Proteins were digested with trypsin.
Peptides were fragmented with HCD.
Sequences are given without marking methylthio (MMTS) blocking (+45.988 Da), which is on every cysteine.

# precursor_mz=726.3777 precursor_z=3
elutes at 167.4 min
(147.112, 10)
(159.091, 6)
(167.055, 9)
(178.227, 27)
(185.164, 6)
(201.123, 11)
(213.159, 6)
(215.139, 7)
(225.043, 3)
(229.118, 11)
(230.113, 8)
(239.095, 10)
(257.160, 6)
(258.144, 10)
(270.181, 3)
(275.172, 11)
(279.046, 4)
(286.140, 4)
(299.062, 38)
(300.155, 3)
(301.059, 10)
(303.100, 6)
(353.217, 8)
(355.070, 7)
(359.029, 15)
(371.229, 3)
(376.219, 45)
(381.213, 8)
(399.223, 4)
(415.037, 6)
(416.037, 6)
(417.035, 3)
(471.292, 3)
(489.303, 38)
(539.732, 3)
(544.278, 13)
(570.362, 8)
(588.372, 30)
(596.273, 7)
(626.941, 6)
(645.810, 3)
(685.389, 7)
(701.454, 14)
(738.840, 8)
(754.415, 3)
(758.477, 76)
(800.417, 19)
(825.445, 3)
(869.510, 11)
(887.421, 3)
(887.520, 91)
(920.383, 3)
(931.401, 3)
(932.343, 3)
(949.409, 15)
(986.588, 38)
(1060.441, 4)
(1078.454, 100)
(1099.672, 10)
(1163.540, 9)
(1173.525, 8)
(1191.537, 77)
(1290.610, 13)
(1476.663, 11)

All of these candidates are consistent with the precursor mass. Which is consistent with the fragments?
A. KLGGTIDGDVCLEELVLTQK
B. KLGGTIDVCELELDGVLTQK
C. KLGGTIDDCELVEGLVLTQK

C; KLGGTIDDCELVEGLVLTQK.

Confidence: firm, 99%
Explained peaks: y1 147.11, internal LV-CO 185.16, internal ID-CO 201.12, internal LV 213.16, internal TI 215.14, internal ID 229.12, internal TQ 230.11, y2-H2O 257.16, y2-NH3 258.14, internal GLV 270.18, y2 275.17, internal CE 279.05, internal VEG 286.14, internal EGL 300.16, y7-NH3++ 371.23, y3 376.22, internal LVEG 399.22, y4-H2O 471.29, y4 489.30, b10++ 539.73, b6 570.36, y5 588.37, b11++ 596.27, b12++ 645.81, b7 685.39, y6 701.45, b14++ 738.84, y7 758.48, b8 800.42, y8-H2O 869.51, y8 887.52, b9-H2O 931.40, b9 949.41, y9 986.59, b10-H2O 1060.44, b10 1078.45, y10 1099.67, a11 1163.54, b11-H2O 1173.53, b11 1191.54, b12 1290.61, b14 1476.66